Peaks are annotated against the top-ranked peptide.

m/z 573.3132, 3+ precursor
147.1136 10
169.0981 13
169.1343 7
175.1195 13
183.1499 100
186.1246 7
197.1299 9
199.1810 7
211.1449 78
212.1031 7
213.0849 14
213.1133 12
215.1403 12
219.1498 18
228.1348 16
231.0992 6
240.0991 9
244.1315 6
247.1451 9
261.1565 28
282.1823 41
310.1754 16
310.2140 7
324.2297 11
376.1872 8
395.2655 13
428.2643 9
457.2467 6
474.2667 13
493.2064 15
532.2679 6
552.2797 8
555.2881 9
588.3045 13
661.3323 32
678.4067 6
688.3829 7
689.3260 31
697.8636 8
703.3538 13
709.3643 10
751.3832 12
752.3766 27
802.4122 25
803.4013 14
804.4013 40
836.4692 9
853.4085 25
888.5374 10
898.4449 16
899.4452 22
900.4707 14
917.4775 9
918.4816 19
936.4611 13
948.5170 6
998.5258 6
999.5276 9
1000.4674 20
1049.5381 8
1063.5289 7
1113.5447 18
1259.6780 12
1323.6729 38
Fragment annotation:
m/z 147.1136: y1 +K
m/z 261.1565: y2 +N
m/z 376.1872: y3 +D
m/z 709.3643: y6 +HPV
m/z 853.4085: y8 +GS
m/z 1000.4674: y9 +M(+15.99)
m/z 1113.5447: y10 +I
m/z 1323.6729: y12 +PL
m/z 697.8636: y13++ +A
m/z 211.1449: b2 +LP
m/z 324.2297: b3 +I
m/z 395.2655: b4 +A
m/z 244.1315: y2-NH3
m/z 457.2467: y4-H2O
m/z 555.2881: y5-NH3
m/z 936.4611: y9-CH4SO
m/z 1049.5381: y10-CH4SO
m/z 1259.6780: y12-CH4SO
m/z 183.1499: a2
m/z 282.1823: int. PIA
Best match: LPIAPLIM(+15.99)GSHPVDNK
Probability: 0.99
Molecular formula: C77H128N20O22S | Calculated mass: 1716.9233 Da | Error: -3.2 ppm | Intensity explained: 44% | Bonds covered: 10 of 15 | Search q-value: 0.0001 | Source protein: Mediator of RNA polymerase II transcription subunit 1 (MED1, Q15648) | Organism: Homo sapiens

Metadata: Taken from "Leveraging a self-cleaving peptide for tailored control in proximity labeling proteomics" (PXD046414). The sample originates from Homo sapiens. Sample details: material: cells; extract: streptavidin pull-down of biotinylated proteins. For digestion, trypsin was used. The instrument used was Q Exactive HF. Where isotope peaks gave a fragment's charge, it was converted to its singly charged m/z.